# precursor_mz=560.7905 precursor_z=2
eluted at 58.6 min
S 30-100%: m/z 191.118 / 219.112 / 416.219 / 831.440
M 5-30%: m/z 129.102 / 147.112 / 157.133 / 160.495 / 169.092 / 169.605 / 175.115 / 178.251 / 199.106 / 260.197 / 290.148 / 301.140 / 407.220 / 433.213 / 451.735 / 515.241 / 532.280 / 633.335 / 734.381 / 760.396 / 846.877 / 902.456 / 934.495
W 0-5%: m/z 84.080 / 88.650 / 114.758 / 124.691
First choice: AFAPTTVNSGR 99%
PTMs: none | Formula: C48H77N15O16 | Calculated monoisotopic mass: 1119.5673 Da | Intensity explained: 71% | Backbone bonds with an ion: 6 of 10 | Residues whose order the peaks leave open: A1-F2, N8-R11
Ions assigned:
mz,ion
191.118,a2
199.106,internal PT
219.112,b2
290.148,b3
407.220,y8-H2O^2
416.219,y8^2
433.213,y4
451.735,y9^2
532.280,y5
633.335,y6
734.381,y7
831.440,y8
902.456,y9

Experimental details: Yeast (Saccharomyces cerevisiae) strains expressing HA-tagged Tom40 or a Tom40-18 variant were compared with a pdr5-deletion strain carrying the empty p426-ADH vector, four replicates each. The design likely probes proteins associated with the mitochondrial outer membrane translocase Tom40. Recorded for this sample: organism: Saccharomyces cerevisiae. Protein cleavage by trypsin. Frag. method: HCD.